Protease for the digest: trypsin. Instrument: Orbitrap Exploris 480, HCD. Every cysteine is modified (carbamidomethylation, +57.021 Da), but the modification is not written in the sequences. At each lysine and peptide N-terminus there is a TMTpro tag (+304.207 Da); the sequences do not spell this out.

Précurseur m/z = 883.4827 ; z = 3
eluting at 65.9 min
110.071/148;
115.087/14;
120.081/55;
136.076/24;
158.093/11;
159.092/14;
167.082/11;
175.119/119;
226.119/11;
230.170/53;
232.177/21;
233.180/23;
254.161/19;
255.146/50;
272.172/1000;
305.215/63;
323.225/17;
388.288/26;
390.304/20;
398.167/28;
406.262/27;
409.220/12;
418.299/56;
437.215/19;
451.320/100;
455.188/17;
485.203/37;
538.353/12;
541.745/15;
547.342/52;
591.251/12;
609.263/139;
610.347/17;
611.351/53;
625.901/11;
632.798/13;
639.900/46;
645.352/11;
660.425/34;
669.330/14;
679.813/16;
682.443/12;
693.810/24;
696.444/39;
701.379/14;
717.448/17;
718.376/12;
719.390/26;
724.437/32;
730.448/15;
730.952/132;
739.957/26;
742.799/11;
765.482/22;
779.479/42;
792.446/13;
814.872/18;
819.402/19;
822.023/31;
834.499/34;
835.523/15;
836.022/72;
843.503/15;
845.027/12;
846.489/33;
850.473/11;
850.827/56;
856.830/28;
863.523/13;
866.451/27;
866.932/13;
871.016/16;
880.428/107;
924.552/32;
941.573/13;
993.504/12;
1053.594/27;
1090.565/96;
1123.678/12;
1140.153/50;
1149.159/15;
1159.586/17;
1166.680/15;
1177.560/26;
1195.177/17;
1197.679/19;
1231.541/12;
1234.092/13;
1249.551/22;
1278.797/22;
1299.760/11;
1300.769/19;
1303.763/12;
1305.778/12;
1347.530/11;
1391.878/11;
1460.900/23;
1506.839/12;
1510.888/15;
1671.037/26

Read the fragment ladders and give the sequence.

The precursor appears at m/z 883.4827 with charge 3+; its neutral mass is 2647.426 Da.

The y series is read from the C-terminus and starts from water plus a proton (19.018):
y1 175.119: +156.101 = R
y2 272.172: +97.053 = P
y(n) 669.330: +397.158 = a gap, left open
y(n) 880.428: +211.098 = maybe N + P; order not shown
y(n) 993.504: +113.076 = L/I
y(n) 1090.565: +97.061 = P
Gap from the last y ion to MH+: 1557.87 = a gap, left open

b series, N-terminal end first, starting from the mass of a proton (1.007):
b1 418.299: +417.292 = L/I with the terminal +304.21
b2 547.342: +129.043 = E
b3 660.425: +113.083 = L/I
b4 717.448: +57.023 = G
b5 846.489: +129.041 = E
b6 1278.797: +432.308 = K(+304.21)
b7 1391.878: +113.081 = L/I

Across the two ladders, b 1391.878 to the complement of y 1090.565: 167.00 = S(+79.97)

Sequence with mass gaps: LELGEKLS[Phospho]PL<211.098><397.158>PR. L = Leu or Ile.

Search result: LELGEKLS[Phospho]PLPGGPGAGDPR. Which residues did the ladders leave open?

PGG weighs 211.096, for the gap of 211.098.
PGAGD weighs 397.160, for the gap of 397.158.
The peptide's calculated mass is 2647.423 Da.

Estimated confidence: 99%
Fragment assignments:
175.119 → y1
272.172 → y2
669.330 → y7
880.428 → y10
993.504 → y11
1090.565 → y12
418.299 → b1
547.342 → b2
660.425 → b3
717.448 → b4
846.489 → b5
1278.797 → b6
639.900 → b6^2
1391.878 → b7
696.444 → b7^2
158.093 → y1-NH3
254.161 → y2-H2O
255.146 → y2-NH3
1159.586 → y13-H3PO4
1460.900 → b8-H3PO4
730.952 → b8-H3PO4^2
779.479 → b9-H3PO4^2
1671.037 → b10-H3PO4
836.022 → b10-H3PO4^2
941.573 → b13-H3PO4^2
1140.153 → b18-H3PO4^2
390.304 → a1
850.827 → precursor-H3PO4^3
226.119 → int(PGA)
398.167 → int(PGAGD)
437.215 → int(PGGPGA)
305.215 → cleaved tag